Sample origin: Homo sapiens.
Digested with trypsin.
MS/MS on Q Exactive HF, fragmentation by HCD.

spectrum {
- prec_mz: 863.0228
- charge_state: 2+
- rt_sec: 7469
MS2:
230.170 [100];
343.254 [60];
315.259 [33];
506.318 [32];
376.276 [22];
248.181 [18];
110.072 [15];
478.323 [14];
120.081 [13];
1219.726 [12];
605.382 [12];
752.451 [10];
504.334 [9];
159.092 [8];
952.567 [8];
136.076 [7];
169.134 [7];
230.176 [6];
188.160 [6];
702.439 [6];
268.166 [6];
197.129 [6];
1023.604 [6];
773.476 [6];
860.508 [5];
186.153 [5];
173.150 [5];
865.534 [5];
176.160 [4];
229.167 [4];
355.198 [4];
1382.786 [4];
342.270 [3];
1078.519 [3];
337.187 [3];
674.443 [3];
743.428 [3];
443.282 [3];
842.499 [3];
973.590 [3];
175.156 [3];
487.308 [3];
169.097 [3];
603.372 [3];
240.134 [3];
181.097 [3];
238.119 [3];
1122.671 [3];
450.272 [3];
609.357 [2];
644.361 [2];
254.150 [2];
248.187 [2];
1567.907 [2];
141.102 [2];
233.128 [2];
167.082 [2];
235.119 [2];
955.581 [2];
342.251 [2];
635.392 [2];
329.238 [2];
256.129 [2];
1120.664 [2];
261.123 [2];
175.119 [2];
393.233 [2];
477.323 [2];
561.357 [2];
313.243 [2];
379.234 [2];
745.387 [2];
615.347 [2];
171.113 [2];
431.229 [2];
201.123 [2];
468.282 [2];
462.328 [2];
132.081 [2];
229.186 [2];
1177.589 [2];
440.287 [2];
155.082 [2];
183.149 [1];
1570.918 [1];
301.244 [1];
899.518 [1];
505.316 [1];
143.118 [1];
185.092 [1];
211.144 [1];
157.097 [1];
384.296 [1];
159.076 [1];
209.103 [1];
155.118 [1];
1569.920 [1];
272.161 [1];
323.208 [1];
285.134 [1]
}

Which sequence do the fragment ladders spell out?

With a charge of 2+, the precursor at m/z 863.0228 amounts to 1724.031 Da as a neutral molecule.

y fragments, read from the C-terminus, starting with one water and one proton (19.018):
y1 376.276: +357.258 = K(+229.16)
y2 504.334: +128.058 = Q
y3 605.382: +101.048 = T
y4 752.451: +147.069 = F
y5 865.534: +113.083 = L/I
y6 952.567: +87.033 = S
y7 1023.604: +71.037 = A
y8 1122.671: +99.067 = V
y9 1219.726: +97.055 = P
y10 1382.786: +163.060 = Y
How far from the last y ion to MH+? 342.25 = L/I with the terminal +229.16

b-ion ladder, read starting at the N-terminus, from a single proton (1.007):
b1 343.254: +342.247 = L/I with the terminal +229.16
b2 506.318: +163.064 = Y
b3 603.372: +97.054 = P
b4 702.439: +99.067 = V
b5 773.476: +71.037 = A
b6 860.508: +87.032 = S
b7 973.590: +113.082 = L/I
b8 1120.664: +147.074 = F
From the last b ion to the whole peptide (MH+, less water): 586.36 = residues left unassigned

(tmt)-LYPVASLFTQK(tmt) is the matched peptide, and its calculated mass is 1724.028 Da. The steps do not tell L from I, so the letters chosen there are not shown by the ladders.

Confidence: almost certain, 99%
Fragment assignments: 120.081: immonium F | 136.076: immonium Y | 143.118: VA-CO internal | 159.076: AS internal | 169.134: PV-CO internal | 171.113: VA internal | 197.129: PV internal | 201.123: SL internal | 230.170: tag ion | 233.128: YP-CO internal | 254.150: ASL-H2O internal | 261.123: YP internal | 268.166: PVA internal | 272.161: ASL internal | 315.259: a1 | 343.254: b1 | 355.198: PVAS internal | 376.276: y1 | 431.229: YPVA internal | 468.282: PVASL internal | 478.323: a2 | 487.308: y2-NH3 | 504.334: y2 | 506.318: b2 | 603.372: b3 | 605.382: y3 | 615.347: PVASLF internal | 674.443: a4 | 702.439: b4 | 752.451: y4 | 773.476: b5 | 842.499: b6-H2O | 860.508: b6 | 865.534: y5 | 952.567: y6 | 955.581: b7-H2O | 973.590: b7 | 1023.604: y7 | 1120.664: b8 | 1122.671: y8 | 1219.726: y9 | 1382.786: y10